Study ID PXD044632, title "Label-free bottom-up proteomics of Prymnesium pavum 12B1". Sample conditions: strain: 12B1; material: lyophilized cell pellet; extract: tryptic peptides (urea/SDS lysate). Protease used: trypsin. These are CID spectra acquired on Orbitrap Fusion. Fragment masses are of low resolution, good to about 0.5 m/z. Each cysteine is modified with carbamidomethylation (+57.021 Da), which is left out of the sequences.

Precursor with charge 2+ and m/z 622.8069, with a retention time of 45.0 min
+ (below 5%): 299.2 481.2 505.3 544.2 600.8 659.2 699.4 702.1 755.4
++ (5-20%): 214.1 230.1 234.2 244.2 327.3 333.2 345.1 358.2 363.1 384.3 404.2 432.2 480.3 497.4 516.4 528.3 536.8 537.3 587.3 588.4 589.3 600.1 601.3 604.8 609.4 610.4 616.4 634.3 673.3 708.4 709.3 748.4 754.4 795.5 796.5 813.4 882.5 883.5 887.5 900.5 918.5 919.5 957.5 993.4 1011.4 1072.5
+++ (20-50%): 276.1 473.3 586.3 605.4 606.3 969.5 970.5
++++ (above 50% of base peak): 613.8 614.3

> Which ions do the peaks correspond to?
244.2 y2 +PK | 358.2 y3 +N | 473.3 y4 +D | 586.3 y5 +L | 699.4 y6 +L | 813.4 y7 +N | 900.5 y8 +S | 957.5 y9 +G | 1072.5 y10 +D | 537.3 y10^2 | 345.1 b4 | 432.2 b5 +S | 659.2 b7 +NL | 887.5 b9 +LD | 795.5 y7-18 | 882.5 y8-18 | 327.3 b4-18 | 754.4 b8-18 | 404.2 a5 | 613.8 prec-18^2 | 587.3 y5+i

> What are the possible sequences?
ATDGSNLLDNPK - very strong

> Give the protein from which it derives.
SSD domain-containing protein (AB1Y20_013164, A0AB34IKP4), residues 621 to 632.

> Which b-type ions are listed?
b4, b5, b7 and b9.

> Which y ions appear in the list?
y2, y3, y4, y5, y6, y7, y8, y9 and y10.